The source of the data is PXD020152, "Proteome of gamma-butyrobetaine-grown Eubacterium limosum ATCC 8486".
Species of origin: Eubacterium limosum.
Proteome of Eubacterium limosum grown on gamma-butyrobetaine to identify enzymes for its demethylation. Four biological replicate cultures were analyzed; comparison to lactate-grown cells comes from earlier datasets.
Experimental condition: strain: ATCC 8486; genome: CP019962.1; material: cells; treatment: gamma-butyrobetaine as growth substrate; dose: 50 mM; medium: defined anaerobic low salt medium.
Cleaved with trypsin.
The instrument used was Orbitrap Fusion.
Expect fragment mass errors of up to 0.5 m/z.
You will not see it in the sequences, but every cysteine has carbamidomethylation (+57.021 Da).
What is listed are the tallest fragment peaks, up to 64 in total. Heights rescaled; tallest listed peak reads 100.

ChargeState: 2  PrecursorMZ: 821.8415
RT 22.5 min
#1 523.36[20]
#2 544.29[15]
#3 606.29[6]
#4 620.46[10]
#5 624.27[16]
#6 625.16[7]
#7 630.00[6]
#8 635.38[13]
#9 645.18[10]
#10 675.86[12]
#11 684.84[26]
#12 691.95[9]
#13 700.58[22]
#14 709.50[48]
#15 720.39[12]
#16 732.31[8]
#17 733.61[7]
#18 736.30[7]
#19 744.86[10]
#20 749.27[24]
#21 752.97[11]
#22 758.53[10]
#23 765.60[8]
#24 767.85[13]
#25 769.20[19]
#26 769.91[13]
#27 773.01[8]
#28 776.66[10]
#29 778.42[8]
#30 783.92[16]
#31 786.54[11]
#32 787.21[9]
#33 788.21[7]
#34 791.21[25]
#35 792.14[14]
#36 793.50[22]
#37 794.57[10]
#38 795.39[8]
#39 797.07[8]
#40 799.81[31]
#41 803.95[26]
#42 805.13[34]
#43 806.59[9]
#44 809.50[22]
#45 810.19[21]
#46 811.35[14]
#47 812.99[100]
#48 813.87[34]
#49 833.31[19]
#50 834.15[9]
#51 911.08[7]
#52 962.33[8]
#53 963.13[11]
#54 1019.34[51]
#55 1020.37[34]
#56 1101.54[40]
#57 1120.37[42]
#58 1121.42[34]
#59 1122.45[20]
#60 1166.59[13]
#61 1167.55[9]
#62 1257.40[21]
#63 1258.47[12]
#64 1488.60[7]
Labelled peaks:
645.18,y4
732.31,y5 +S
833.31,y6 +T
962.33,y7 +E
1019.34,y8 +G
1120.37,y9 +T
1257.40,y10 +H
709.50,y11++ +C
1488.60,y12 +A
744.86,y12++
793.50,y13++ +P
624.27,b6
810.19,b8 +GE
606.29,b6-H2O
812.99,precursor-H2O++
625.16,b6 iso1
811.35,b8 iso1
834.15,y6 iso1
1020.37,y8 iso1
1121.42,y9 iso1
1258.47,y10 iso1
Possible identities: {"GPACHTGETSCFYR": 0.99}
Mods: only the fixed ones
Theoretical neutral mass: 1641.6664 Da
Error: +1.2 ppm
Explained intensity: 44%
Bonds covered: 10 of 13
Observed mass: 1641.668 Da
Order not shown by the fragments: C11-R14